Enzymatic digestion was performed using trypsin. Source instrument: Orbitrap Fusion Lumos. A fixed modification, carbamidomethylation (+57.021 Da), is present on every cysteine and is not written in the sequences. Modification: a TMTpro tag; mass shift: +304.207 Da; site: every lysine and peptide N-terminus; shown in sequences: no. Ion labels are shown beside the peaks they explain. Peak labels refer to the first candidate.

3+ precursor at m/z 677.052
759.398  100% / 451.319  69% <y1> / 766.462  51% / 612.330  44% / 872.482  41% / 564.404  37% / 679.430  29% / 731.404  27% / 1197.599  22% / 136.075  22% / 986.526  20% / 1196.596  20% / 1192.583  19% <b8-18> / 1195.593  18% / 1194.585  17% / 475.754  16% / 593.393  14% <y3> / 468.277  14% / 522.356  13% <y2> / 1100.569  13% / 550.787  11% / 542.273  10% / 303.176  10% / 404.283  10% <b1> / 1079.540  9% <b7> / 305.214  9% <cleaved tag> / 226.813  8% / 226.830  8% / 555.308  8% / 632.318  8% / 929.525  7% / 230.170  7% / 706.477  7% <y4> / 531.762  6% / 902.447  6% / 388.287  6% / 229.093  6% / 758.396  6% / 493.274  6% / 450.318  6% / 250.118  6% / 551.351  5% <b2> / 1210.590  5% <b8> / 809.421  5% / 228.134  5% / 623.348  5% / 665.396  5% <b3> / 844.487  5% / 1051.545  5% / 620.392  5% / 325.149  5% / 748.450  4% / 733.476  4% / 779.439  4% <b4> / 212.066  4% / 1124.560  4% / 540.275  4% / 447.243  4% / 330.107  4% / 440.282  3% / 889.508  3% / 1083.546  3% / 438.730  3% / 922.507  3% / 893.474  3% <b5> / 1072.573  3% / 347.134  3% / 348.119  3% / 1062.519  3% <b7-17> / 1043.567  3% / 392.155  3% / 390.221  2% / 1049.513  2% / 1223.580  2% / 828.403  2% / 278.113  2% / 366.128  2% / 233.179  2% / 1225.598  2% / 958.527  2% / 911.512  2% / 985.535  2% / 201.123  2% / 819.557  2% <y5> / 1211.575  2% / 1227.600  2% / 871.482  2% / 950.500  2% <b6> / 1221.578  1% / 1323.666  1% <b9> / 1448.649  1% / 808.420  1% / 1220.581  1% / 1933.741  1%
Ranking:
#1 VFNNNGEMLIAAK [confident, 99%]
Intensity explained: 19%
Cleavages seen: 12 of 12
Precursor neutral mass: 2028.134 Da
Order not shown by the fragments: none
Likely co-fragmented peptide: FGNWLEGAR [z=2] - y3 303.18, b3 623.35, b4 809.42, y8 902.45, b5 922.51, b6 1051.55